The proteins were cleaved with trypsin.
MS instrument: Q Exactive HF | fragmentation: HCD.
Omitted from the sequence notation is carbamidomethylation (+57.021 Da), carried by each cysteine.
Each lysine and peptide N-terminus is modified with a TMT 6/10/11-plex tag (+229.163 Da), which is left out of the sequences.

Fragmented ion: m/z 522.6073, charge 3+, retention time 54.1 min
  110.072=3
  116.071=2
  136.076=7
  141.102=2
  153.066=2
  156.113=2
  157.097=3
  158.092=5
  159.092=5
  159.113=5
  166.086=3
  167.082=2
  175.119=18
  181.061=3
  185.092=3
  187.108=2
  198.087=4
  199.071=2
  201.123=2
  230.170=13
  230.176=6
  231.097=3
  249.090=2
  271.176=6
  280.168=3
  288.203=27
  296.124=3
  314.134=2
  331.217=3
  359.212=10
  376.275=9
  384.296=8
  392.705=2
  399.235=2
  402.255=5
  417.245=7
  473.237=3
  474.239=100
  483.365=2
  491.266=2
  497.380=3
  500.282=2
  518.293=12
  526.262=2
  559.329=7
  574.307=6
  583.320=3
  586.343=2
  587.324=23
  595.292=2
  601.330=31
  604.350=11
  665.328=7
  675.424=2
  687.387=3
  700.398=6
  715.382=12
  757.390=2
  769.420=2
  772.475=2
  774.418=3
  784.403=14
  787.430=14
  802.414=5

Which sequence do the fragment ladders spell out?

A precursor at m/z 522.6073 with charge 3+ means a neutral mass of 1564.800 Da.

Here is the y series, read from the C-terminus and starting from water plus a proton (19.018):
y1 175.119: +156.101 = R
y2 288.203: +113.084 = L/I
y3 417.245: +129.042 = E
y4 518.293: +101.048 = T
y5 665.328: +147.035 = M(+15.99)
Difference between MH+ and the last y ion: 900.48 = unidentified residues

b ladder, starting at 1.007 for a proton, read from the N-terminus:
b1 359.212: +358.205 = E with the terminal +229.16
b2 474.239: +115.027 = D
b3 587.324: +113.085 = L/I
b4 715.382: +128.058 = Q
b5 802.414: +87.032 = S

From b 802.414, y 665.328 and the neutral mass: 99.07 = V

The matched peptide reads EDIQSVM[Oxidation]TEIR and has a calculated mass of 1564.797 Da. Caveat: nothing in these steps tells L from I.

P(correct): 0.99
Peaks accounted for: y1-NH3 at 158.09 | internal-SV-CO at 159.11 | y1 at 175.12 | internal-SV at 187.11 | tag ion at 230.17 | internal-TE at 231.10 | internal-M[Oxidation]T at 249.09 | y2-NH3 at 271.18 | y2 at 288.20 | a1 at 331.22 | b1 at 359.21 | y3-H2O at 399.24 | y3 at 417.25 | b2 at 474.24 | y4-H2O at 500.28 | y4 at 518.29 | a3 at 559.33 | b3 at 587.32 | y10-H2O++ at 595.29 | y5-CH4SO at 601.33 | y5 at 665.33 | a4 at 687.39 | y6-CH4SO at 700.40 | b4 at 715.38 | a5 at 774.42 | b5-H2O at 784.40 | y7-CH4SO at 787.43 | b5 at 802.41